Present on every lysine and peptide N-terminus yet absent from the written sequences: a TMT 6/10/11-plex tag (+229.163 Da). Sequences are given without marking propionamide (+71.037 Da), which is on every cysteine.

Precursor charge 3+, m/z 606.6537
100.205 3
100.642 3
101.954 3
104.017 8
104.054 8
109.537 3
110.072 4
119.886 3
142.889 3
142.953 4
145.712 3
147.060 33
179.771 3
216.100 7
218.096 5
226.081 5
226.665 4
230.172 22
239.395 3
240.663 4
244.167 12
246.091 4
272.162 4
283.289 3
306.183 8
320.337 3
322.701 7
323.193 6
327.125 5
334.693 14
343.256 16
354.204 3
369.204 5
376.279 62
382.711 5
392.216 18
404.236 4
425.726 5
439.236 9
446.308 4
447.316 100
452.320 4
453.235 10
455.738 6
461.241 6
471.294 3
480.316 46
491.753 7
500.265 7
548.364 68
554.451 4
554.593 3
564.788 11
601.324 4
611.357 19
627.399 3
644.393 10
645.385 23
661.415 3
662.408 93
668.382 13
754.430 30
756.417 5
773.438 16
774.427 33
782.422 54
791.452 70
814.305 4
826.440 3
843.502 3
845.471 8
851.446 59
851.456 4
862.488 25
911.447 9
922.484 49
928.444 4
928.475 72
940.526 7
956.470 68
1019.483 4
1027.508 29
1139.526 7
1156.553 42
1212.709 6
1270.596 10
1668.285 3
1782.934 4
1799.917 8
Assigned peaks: 376.279: y1 +K | 447.316: y2 +A | 548.364: y3 +T | 662.408: y4 +N | 791.452: y5 +E | 862.488: y6 +A | 343.256: b1 +I | 480.316: b2 +H | 240.663: b2++ | 611.357: b3 +M | 306.183: b3++ | 668.382: b4 +G | 334.693: b4++ | 782.422: b5 +N | 956.470: b6 +C | 1027.508: b7 +A | 1156.553: b8 +E | 1270.596: b9 +N | 644.393: y4-H2O | 645.385: y4-NH3 | 322.701: y4-H2O++ | 323.193: y4-NH3++ | 773.438: y5-H2O | 774.427: y5-NH3 | 845.471: y6-NH3 | 382.711: b5-H2O++ | 1139.526: b8-NH3 | 452.320: a2 | 754.430: a5 | 928.475: a6 | 216.100: int NT | 218.096: int CA-CO | 246.091: int CA | 104.054: imm M | 110.072: imm H | 230.172: tag ion
First choice: IHMGNCAENTAK
Estimated confidence: 99%
Molecular formula: C70[13C]8H130N20[15N]2O23S2
Mass error: +3.5 ppm
Share of listed intensity explained: 72%
Cleavages seen: 11 of 11
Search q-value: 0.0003
From protein: Acetyl-CoA acetyltransferase, mitochondrial (Acat1, Q8QZT1)
Protein positions: 188-199
Taxon: Mus musculus
Residues whose order the peaks leave open: none

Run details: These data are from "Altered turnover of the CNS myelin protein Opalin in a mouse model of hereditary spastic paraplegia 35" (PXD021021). The analysed material came from Mus musculus. Sample details: material: brain myelin; mixed conditions: wild type and FA2H knockout at 6, 13 and 17 months. Cleaved with trypsin. For these measurements the instrument was LTQ Orbitrap Velos. The peak lists were processed by MaxQuant, which moves fragments of known charge to their 1+ m/z.